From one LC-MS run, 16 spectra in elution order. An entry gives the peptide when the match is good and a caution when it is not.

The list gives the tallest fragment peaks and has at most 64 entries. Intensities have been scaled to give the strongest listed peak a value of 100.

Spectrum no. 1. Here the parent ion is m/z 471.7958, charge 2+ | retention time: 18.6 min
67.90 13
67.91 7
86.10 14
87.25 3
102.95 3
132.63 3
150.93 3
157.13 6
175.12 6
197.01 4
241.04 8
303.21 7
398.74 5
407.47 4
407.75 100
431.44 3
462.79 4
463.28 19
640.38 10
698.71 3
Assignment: unknown

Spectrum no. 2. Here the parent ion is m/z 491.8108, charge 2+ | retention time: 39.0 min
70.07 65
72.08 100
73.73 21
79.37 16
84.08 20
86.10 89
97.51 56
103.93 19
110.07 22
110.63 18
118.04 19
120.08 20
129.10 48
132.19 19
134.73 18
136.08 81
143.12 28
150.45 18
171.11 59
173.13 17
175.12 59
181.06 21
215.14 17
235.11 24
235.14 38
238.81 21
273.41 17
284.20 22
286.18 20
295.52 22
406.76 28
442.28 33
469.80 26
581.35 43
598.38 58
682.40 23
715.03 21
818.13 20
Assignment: no confident match

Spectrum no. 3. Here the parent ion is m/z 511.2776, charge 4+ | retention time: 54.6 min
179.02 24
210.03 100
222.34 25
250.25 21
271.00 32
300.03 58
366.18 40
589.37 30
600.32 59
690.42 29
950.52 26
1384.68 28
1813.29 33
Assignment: unidentified

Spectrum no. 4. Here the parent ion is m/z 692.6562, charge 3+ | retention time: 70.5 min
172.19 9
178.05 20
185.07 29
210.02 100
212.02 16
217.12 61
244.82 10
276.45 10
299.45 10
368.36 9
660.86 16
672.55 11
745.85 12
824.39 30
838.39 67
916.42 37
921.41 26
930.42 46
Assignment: RWQERDDFQQTGQPSPT
Probability correct: 60%
Interpreted peaks:
172.19 9 ?
178.05 20 ?
185.07 29 ?
210.02 100 ?
212.02 16 ?
217.12 61 y2
244.82 10 ?
276.45 10 ?
299.45 10 ?
368.36 9 ?
660.86 16 ?
672.55 11 ?
745.85 12 b11^2+
824.39 30 ?
838.39 67 b13^2+
916.42 37 ?
921.41 26 b15-H2O^2+
930.42 46 b15^2+

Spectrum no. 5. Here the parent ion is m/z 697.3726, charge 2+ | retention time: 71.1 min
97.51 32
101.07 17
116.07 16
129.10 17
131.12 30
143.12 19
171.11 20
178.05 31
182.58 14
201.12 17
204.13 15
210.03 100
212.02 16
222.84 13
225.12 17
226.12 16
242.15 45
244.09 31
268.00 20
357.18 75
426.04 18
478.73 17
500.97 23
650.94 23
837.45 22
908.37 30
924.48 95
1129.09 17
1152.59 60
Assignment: IQDISLNDYKGK
Probability correct: 90%
Mass error: +4.1 ppm
Interpreted peaks:
97.51 32 ?
101.07 17 imm(Q)
116.07 16 ?
129.10 17 y1-H2O
131.12 30 ?
143.12 19 ?
171.11 20 ?
178.05 31 ?
182.58 14 ?
201.12 17 ?
204.13 15 y2
210.03 100 ?
212.02 16 ?
222.84 13 ?
225.12 17 b2-NH3
226.12 16 ?
242.15 45 b2
244.09 31 ?
268.00 20 ?
357.18 75 b3
426.04 18 ?
478.73 17 ?
500.97 23 ?
650.94 23 ?
837.45 22 y7
908.37 30 ?
924.48 95 y8
1129.09 17 ?
1152.59 60 y10

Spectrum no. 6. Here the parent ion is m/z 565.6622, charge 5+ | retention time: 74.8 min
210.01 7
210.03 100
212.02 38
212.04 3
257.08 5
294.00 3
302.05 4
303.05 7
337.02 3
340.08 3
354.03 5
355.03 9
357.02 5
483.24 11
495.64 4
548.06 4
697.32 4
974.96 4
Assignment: no confident match

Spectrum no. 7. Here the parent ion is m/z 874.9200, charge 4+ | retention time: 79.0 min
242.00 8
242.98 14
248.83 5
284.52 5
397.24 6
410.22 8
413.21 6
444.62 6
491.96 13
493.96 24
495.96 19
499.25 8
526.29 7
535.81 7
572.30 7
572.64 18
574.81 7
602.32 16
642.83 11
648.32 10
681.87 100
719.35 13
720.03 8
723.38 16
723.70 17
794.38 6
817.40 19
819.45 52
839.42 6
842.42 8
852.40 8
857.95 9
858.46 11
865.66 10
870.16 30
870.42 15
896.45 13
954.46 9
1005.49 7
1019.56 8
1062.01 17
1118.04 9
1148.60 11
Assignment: unidentified

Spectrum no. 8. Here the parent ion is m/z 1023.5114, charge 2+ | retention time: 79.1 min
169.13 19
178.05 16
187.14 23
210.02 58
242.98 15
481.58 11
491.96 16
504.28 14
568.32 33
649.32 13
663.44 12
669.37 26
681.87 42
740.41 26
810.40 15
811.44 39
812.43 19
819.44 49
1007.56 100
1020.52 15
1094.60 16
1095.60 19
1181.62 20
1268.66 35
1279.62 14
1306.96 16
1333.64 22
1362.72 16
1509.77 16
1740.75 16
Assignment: unknown

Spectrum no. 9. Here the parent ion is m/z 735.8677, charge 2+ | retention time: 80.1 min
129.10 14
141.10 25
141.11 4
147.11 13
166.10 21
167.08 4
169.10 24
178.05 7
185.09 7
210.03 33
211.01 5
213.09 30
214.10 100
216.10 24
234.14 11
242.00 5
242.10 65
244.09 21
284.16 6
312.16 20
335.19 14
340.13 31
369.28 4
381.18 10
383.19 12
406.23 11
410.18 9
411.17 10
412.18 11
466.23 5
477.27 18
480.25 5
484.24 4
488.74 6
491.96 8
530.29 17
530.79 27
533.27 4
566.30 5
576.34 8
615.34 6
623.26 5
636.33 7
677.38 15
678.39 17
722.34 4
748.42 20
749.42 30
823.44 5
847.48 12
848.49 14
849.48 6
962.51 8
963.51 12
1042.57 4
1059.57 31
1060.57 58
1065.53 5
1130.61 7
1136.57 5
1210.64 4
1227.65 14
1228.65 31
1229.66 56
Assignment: APPVVDVEEEATSK
Probability correct: 70%
Interpreted peaks:
129.10 14 y1-H2O
141.10 25 a2
141.11 4 ?
147.11 13 y1
166.10 21 ?
167.08 4 ?
169.10 24 b2
178.05 7 ?
185.09 7 ?
210.03 33 ?
211.01 5 ?
213.09 30 ?
214.10 100 ?
216.10 24 ?
234.14 11 y2
242.00 5 ?
242.10 65 ?
244.09 21 ?
284.16 6 ?
312.16 20 ?
335.19 14 y3
340.13 31 ?
369.28 4 ?
381.18 10 ?
383.19 12 ?
406.23 11 y4
410.18 9 ?
411.17 10 ?
412.18 11 ?
466.23 5 ?
477.27 18 ?
480.25 5 ?
484.24 4 ?
488.74 6 ?
491.96 8 ?
530.29 17 ?
530.79 27 ?
533.27 4 ?
566.30 5 ?
576.34 8 ?
615.34 6 ?
623.26 5 ?
636.33 7 ?
677.38 15 ?
678.39 17 b7
722.34 4 ?
748.42 20 ?
749.42 30 ?
823.44 5 ?
847.48 12 ?
848.49 14 ?
849.48 6 ?
962.51 8 ?
963.51 12 ?
1042.57 4 ?
1059.57 31 ?
1060.57 58 ?
1065.53 5 b10
1130.61 7 ?
1136.57 5 ?
1210.64 4 ?
1227.65 14 ?
1228.65 31 ?
1229.66 56 ?

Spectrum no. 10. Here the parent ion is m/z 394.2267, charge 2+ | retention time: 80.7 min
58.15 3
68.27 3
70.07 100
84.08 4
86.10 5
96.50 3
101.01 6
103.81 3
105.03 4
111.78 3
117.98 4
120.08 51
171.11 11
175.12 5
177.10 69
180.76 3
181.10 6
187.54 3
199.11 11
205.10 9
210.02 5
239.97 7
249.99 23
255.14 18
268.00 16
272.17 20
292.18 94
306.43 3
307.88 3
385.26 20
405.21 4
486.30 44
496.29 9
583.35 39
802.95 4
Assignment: GFPTIPR
Probability correct: 85%
Mass error: +0.0 ppm
Interpreted peaks:
58.15 3 ?
68.27 3 ?
70.07 100 imm(P)
84.08 4 ?
86.10 5 imm(L/I)
96.50 3 ?
101.01 6 ?
103.81 3 ?
105.03 4 ?
111.78 3 ?
117.98 4 ?
120.08 51 imm(F)
171.11 11 internal-PT-CO
175.12 5 y1
177.10 69 a2
180.76 3 ?
181.10 6 internal-PT-H2O
187.54 3 ?
199.11 11 internal-PT
205.10 9 b2
210.02 5 ?
239.97 7 ?
249.99 23 ?
255.14 18 y2-NH3
268.00 16 ?
272.17 20 y2
292.18 94 y5^2+
306.43 3 ?
307.88 3 ?
385.26 20 y3
405.21 4 ?
486.30 44 y4
496.29 9 ?
583.35 39 y5
802.95 4 ?

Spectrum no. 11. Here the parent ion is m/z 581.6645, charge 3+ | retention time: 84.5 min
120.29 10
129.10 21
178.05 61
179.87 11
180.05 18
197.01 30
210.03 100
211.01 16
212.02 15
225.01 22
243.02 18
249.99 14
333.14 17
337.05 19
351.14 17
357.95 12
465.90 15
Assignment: not identified

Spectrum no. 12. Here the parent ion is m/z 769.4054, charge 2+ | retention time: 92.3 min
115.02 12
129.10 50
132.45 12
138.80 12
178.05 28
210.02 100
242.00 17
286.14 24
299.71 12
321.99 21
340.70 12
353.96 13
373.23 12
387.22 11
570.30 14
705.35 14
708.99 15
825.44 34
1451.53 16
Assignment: unassigned

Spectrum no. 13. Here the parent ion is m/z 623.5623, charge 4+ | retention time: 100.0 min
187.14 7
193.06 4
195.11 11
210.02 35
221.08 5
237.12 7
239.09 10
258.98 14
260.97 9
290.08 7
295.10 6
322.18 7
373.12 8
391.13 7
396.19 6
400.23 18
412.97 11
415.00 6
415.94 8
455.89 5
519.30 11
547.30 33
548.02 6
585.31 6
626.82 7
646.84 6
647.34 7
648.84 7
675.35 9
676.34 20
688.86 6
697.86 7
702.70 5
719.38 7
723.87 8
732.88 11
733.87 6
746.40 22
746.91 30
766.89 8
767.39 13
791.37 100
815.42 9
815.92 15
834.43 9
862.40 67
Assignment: unidentified

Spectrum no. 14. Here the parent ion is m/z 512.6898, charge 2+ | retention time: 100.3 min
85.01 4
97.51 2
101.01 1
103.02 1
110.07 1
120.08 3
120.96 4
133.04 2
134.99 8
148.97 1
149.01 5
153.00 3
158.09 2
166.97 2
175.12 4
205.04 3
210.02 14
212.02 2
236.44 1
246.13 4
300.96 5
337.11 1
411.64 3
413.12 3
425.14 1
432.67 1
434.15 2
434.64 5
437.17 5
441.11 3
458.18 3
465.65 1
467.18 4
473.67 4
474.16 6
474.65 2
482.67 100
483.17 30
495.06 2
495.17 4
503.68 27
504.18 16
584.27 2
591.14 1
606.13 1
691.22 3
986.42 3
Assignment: unassigned

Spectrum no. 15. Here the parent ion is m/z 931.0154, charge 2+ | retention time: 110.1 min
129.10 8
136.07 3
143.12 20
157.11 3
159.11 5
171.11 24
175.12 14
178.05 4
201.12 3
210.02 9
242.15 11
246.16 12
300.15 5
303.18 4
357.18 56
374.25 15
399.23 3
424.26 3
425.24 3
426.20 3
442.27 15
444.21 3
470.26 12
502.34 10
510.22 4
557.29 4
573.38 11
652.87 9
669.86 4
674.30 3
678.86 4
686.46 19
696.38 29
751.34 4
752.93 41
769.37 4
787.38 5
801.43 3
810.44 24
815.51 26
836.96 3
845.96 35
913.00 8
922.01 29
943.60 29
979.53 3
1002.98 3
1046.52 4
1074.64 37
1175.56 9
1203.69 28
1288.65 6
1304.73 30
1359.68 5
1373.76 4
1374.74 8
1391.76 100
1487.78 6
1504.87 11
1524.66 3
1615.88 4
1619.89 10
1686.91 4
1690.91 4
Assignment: unidentified

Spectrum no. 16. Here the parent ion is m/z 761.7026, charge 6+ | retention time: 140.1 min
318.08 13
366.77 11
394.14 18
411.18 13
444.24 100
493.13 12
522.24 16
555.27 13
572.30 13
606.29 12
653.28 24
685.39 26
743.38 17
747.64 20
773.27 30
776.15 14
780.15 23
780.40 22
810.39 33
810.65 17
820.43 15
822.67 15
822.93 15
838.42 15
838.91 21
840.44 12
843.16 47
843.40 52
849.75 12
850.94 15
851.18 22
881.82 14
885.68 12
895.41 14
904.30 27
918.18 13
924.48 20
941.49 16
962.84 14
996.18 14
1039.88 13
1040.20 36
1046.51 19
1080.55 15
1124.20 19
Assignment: no reliable match

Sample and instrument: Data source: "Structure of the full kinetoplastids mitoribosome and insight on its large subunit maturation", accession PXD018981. The study's record names Leishmania tarentolae and Trypanosoma cruzi cruzi. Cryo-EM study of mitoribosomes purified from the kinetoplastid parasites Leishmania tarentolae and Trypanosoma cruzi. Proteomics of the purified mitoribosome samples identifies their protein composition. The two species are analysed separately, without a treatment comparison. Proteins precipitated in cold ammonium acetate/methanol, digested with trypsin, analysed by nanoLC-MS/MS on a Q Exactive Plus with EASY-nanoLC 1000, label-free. The digest was prepared with trypsin.